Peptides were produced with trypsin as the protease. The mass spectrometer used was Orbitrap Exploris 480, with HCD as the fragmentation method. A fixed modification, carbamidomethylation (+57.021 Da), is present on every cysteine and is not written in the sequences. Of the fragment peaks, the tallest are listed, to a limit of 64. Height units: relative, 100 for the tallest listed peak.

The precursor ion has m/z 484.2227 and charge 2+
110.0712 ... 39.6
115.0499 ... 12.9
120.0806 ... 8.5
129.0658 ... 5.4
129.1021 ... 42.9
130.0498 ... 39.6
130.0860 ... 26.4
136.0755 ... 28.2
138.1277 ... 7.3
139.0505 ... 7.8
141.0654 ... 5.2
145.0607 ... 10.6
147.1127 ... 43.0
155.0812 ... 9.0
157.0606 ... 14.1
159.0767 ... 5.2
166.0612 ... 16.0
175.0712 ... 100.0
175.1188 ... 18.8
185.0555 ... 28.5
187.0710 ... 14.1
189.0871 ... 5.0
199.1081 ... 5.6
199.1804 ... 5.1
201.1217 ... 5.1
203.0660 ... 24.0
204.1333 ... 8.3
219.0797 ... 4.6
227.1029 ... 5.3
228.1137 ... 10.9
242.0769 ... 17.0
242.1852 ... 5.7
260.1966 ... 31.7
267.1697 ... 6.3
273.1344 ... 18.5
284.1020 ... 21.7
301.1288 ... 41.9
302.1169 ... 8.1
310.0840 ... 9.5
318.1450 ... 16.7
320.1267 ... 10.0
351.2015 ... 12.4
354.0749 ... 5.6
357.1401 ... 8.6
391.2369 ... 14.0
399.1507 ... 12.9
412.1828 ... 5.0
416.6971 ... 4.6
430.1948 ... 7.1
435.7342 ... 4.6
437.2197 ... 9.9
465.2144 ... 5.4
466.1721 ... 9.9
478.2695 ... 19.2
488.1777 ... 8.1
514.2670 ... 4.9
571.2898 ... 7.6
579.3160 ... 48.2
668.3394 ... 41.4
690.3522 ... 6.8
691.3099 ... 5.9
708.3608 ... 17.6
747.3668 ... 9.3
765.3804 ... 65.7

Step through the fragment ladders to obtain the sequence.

The precursor at m/z 484.2227 with charge 2+ has a neutral mass of 966.431 Da.

In the y series, reading runs from the C-terminus and begins at water plus a proton (19.018):
y1 147.1127: +128.0949 = K
y2 260.1966: +113.0839 = L/I
y3 391.2369: +131.0403 = M
y4 478.2695: +87.0326 = S
y5 579.3160: +101.0465 = T
y6 708.3608: +129.0448 = E
y7 765.3804: +57.0196 = G
From the last y ion to the whole peptide (MH+): 202.06 = a gap consistent with A + M, or D + S

These steps get as far as <gap 202.06>GETSMLK, leaving the gaps open. L is written for L/I.

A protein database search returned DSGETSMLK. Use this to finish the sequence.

DS weighs 202.059, for the gap of 202.06.
The peptide's calculated mass is 966.433 Da.

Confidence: 0.99
Assigned peaks:
175.0712,a2
765.3804,y7
579.3160,y5
147.1127,y1
129.1021,y1-H2O
260.1966,y2
185.0555,b2-H2O
130.0860,y1-NH3
203.0660,b2
478.2695,y4
708.3608,y6
242.0769,b3-H2O
187.0710,internal GE
391.2369,y3
145.0607,internal SG
320.1267,internal TSM
747.3668,y7-H2O
302.1169,internal TSM-H2O
690.3522,y6-H2O
242.1852,y2-H2O
159.0767,internal GE-CO
189.0871,internal TS
219.0797,internal SM
Probable co-eluting peptide: YHPGYFGK, 2+, precursor 484.73. Ions: y2 204.1333, b2 301.1288, y3 351.2015, y4 514.2670, y5 571.2898, y6 668.3394